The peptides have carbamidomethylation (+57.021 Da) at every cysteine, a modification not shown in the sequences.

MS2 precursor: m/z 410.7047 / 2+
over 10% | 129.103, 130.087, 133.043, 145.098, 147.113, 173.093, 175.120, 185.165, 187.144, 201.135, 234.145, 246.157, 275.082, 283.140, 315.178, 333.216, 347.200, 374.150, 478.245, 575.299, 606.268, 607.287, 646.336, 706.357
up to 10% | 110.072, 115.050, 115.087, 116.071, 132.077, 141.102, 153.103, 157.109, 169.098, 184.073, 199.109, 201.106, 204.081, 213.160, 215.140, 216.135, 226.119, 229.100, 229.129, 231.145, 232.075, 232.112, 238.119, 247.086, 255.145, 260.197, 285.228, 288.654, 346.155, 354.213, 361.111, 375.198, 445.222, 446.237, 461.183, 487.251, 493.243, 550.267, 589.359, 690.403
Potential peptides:
1) TLCAEAR (confidence 90%)
Mass error: +4.8 ppm
Cleavages seen: 5 of 6
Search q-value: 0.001
Annotation: 175.12: y_1+; 246.16: y_2+; 375.20: y_3+; 446.24: y_4+; 606.27: y_5+; 215.14: b_2+; 157.11: y_1-H2O+; 229.13: y_2-NH3+; 187.14: a_2+; 133.04: imm C(cam)

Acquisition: Experimental condition: material: cell pellet. The enzyme used for digestion was trypsin. MS used: Q Exactive.